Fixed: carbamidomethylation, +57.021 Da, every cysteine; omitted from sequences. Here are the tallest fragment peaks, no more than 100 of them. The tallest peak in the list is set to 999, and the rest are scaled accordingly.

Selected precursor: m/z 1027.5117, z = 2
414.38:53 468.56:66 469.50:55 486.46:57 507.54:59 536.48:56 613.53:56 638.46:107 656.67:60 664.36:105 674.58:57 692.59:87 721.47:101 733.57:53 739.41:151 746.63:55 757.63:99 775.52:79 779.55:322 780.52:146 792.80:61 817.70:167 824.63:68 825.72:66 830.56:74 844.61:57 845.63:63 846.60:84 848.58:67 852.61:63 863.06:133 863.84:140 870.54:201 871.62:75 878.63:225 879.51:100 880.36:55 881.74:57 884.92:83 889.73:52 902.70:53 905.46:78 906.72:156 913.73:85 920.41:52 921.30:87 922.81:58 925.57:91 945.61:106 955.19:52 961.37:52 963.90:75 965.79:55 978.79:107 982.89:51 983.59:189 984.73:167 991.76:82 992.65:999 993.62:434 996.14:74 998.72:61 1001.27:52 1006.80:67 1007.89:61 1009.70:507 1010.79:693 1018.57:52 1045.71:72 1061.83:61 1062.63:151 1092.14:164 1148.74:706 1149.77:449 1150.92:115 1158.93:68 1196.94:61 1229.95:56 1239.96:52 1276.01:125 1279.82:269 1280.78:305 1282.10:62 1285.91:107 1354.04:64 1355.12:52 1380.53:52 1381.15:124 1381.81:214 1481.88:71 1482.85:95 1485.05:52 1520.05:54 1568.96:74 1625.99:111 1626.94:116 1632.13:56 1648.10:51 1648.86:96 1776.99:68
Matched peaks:
- 486.46: b5
- 536.48: y4
- 674.58: b7
- 757.63: b8-H2O
- 775.52: b8
- 779.55: y6
- 780.52: y6 isotope
- 863.06: y16++
- 878.63: y7
- 879.51: y7 isotope
- 906.72: b9
- 945.61: b10-H2O
- 992.65: y8
- 993.62: y8 isotope
- 1062.63: b11
- 1148.74: y10
- 1149.77: y10 isotope
- 1279.82: y11
- 1481.88: y13
- 1568.96: y14
- 1625.99: y15
- 1626.94: y15 isotope
- 1776.99: b17-H2O
Candidates:
- TIDVGSTTMGVNVDQEFIK, probability 99%
Formula: C88H144N22O32S | Precursor mass error: +2.5 ppm | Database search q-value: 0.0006 | Precursor neutral mass: 2053.009 Da | Peptide ends: one end was not made by the enzyme | Residues whose order the peaks leave open: T1-D3, G10-V11, D14-Q15, E16-K19

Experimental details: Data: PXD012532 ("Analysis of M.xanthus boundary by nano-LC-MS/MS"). Taxon: Myxococcus xanthus DK 1622. Sample conditions: strain: DK1622; material: colony cells from interaction zone; medium: CTT agar (1.5%); pairing: wild type with wild type (non-boundary); genotype: wild type. The sample was digested using trypsin. How were the spectra acquired? On LTQ Orbitrap Velos, using CID. Fragment masses are of low resolution, good to about 0.5 m/z.